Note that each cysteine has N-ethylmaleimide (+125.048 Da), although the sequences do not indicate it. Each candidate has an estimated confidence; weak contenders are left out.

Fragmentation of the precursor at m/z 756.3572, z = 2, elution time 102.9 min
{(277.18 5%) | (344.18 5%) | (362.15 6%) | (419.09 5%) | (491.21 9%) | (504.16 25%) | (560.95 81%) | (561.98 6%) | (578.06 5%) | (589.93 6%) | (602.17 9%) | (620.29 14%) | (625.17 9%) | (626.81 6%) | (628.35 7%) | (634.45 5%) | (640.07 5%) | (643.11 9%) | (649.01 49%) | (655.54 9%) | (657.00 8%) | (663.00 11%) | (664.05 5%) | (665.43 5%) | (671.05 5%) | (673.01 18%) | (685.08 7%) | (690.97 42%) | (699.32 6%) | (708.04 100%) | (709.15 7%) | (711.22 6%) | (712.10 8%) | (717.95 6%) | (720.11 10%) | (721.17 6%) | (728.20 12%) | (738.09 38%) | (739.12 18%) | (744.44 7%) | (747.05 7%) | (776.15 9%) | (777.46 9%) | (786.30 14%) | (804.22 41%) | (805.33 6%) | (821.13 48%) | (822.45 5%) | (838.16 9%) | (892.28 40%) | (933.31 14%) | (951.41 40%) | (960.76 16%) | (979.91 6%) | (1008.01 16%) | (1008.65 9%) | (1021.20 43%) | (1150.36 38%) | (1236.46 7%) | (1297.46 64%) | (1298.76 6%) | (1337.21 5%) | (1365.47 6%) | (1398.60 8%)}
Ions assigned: 504.16 y3; 560.95 y4; 708.04 y5; 821.13 y6; 892.28 y7; 1021.20 y8; 1150.36 y9; 1297.46 y10; 649.01 y10^2; 1398.60 y11; 362.15 b3; 491.21 b4; 620.29 b5; 804.22 b7; 951.41 b8; 1236.46 b10; 1365.47 b11; 344.18 b3-H2O; 602.17 b5-H2O; 673.01 b6-H2O; 786.30 b7-H2O; 933.31 b8-H2O; 776.15 a7; 561.98 y4 iso1; 709.15 y5 iso1; 805.33 b7 iso1
Hits:
* ITFEEAIFGCEK 0.99
Elemental formula: C69H102N14O22S; Calculated monoisotopic mass: 1510.7014 Da; Error: -1.0 ppm; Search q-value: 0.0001

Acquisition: The digestion used trypsin. The measurements used Orbitrap Fusion Lumos as the mass spectrometer and CID for fragmentation. Fragment masses are of low resolution, good to about 0.5 m/z.